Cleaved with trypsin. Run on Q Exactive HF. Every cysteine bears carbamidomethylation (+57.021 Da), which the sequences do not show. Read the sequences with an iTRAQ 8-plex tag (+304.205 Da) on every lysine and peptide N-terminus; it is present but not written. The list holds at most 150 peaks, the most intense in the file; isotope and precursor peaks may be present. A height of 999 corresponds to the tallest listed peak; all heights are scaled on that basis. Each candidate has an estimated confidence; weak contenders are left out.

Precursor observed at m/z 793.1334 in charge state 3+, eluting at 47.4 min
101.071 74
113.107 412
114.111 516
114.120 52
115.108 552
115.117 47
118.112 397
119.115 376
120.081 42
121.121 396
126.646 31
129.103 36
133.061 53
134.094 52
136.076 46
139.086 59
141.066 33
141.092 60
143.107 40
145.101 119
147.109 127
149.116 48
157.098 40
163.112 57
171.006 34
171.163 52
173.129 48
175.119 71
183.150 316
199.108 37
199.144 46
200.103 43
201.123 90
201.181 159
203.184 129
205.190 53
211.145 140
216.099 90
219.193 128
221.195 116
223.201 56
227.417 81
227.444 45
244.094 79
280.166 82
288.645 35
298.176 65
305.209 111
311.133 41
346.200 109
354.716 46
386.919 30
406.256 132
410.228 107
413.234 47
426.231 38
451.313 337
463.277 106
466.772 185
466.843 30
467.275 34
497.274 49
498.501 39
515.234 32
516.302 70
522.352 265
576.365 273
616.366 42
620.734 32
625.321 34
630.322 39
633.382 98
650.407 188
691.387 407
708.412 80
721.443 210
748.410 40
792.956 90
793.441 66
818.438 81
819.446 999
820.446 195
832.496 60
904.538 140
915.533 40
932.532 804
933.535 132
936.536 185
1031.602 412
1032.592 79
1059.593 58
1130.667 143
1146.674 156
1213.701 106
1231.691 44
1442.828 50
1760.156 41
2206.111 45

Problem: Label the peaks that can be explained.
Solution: 451.313 (y1 +K), 522.352 (y2 +A), 650.407 (y3 +Q), 721.443 (y4 +A), 936.536 (y6 +SQ), 1146.674 (y8 +PI), 406.256 (b1 +T), 463.277 (b2 +G), 576.365 (b3 +I), 691.387 (b4 +D), 819.446 (b5 +Q), 932.532 (b6 +L), 1031.602 (b7 +V), 1130.667 (b8 +V), 1231.691 (b9 +T), 633.382 (y3-NH3), 832.496 (y5-NH3), 1032.592 (y7-NH3), 516.302 (y7-H2O^2+), 1213.701 (b9-H2O), 904.538 (a6), 173.129 (internal VT-CO), 183.150 (internal PI-CO), 199.108 (internal TP), 199.144 (internal VV), 200.103 (internal QA), 201.123 (internal VT), 211.145 (internal PI), 280.166 (internal VTP-H2O), 298.176 (internal VTP), 426.231 (internal PISQ), 101.071 (Q immonium), 305.209 (tag ion), 113.107 (tag reporter), 114.111 (tag reporter), 114.120 (tag reporter), 115.108 (tag reporter), 115.117 (tag reporter), 118.112 (tag reporter), 119.115 (tag reporter), 121.121 (tag reporter), 820.446 (b5 M+1), 933.535 (b6 M+1)

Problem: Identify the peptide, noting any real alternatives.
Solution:
1. TGIDQLVVTPISQAQAK - very strong, 99%

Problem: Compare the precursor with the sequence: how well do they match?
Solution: Calculated m/z 793.1352 implies an error of -2.3 ppm.

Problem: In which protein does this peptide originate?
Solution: ATP-dependent RNA helicase DHX8 (DHX8, A0A452DZC2), residues 865 to 881 (not unique: other genes encoding it, 1).

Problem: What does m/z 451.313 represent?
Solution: m/z 451.313: y1, the last residue (K), charge 1+.